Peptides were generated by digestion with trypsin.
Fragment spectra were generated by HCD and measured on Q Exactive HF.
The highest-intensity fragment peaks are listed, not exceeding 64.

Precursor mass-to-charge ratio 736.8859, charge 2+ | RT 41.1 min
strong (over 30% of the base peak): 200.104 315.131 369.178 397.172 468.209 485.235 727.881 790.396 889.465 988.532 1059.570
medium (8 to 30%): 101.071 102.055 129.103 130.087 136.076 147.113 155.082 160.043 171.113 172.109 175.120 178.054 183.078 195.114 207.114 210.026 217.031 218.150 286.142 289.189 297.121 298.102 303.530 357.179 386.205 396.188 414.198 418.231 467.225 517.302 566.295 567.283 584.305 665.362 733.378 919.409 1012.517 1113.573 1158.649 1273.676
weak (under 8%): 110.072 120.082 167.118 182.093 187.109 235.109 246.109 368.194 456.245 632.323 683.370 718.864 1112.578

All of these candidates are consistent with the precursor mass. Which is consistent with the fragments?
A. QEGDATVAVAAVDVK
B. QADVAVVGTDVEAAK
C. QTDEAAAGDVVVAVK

It's B: QADVAVVGTDVEAAK. Matched ions (b and y): 4 for A, 19 for B and 1 for C.

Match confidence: 0.99
Ion assignments:
147.113: y1
218.150: y2
289.189: y3
418.231: y4
517.302: y5
632.323: y6
733.378: y7
790.396: y8
889.465: y9
988.532: y10
1059.570: y11
1158.649: y12
1273.676: y13
200.104: b2
315.131: b3
414.198: b4
485.235: b5
584.305: b6
683.370: b7
129.103: y1-H2O
130.087: y1-NH3
182.093: b2-H2O
183.078: b2-NH3
297.121: b3-H2O
298.102: b3-NH3
396.188: b4-H2O
397.172: b4-NH3
467.225: b5-H2O
468.209: b5-NH3
566.295: b6-H2O
567.283: b6-NH3
665.362: b7-H2O
101.071: a1
172.109: a2
386.205: a4
727.881: prec-H2O++
171.113: int VA
286.142: int ADV
357.179: int ADVA
102.055: imm(E)